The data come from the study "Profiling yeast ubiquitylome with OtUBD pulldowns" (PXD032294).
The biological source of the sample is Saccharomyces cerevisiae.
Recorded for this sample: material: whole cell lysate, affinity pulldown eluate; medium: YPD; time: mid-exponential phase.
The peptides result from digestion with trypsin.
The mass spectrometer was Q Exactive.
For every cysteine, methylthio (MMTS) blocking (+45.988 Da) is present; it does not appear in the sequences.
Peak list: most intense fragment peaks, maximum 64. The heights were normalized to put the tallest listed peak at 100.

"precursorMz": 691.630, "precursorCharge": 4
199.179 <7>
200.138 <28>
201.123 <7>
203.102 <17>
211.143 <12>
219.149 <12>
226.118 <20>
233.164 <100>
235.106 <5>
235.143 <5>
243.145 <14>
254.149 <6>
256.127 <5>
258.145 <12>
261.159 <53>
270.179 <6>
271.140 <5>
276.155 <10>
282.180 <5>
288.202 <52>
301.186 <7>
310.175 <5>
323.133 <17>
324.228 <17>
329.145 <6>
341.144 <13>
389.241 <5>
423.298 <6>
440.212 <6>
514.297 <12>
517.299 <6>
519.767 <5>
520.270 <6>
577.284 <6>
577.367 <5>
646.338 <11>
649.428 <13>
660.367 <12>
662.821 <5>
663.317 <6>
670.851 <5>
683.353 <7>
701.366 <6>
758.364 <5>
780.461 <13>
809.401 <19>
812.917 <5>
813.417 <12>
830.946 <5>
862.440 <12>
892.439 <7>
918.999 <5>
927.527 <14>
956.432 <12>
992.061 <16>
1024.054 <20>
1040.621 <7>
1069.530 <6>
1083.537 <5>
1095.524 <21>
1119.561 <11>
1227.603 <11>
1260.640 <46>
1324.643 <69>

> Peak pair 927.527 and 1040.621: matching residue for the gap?
The gap equals 113.094 and corresponds to leucine or isoleucine (L/I), which has a residue mass of 113.084.

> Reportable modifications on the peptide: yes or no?
The answer is yes: oxidation on M18.

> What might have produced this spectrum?
IFVDNKPIIVTAKPSALM[+15.9949]YEQLEK
How sure: secure

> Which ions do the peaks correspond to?
| m/z | ion |
|---|---|
| 200.138 | AK internal |
| 201.123 | VT internal |
| 211.143 | PI internal |
| 233.164 | a2+ |
| 243.145 | b2-H2O+ |
| 256.127 | PSA internal |
| 258.145 | y2-H2O+ |
| 261.159 | b2+ |
| 276.155 | y2+ |
| 301.186 | TAK internal |
| 324.228 | PII internal |
| 329.145 | VDN internal |
| 389.241 | y3+ |
| 423.298 | PIIV internal |
| 517.299 | y4+ |
| 646.338 | y5+ |
| 662.821 | y11++ |
| 663.317 | y11++ 13C |
| 809.401 | y6+ |
| 812.917 | y14++ |
| 862.440 | y15++ |
| 892.439 | y7-CH4SO+ |
| 918.999 | y16++ |
| 927.527 | b8+ |
| 956.432 | y7+ |
| 992.061 | y18-CH4SO++ |
| 1024.054 | y18++ |
| 1040.621 | b9+ |
| 1069.530 | y8+ |
| 1227.603 | y10+ |
| 1260.640 | y11-CH4SO+ |
| 1324.643 | y11+ |

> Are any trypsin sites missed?
No.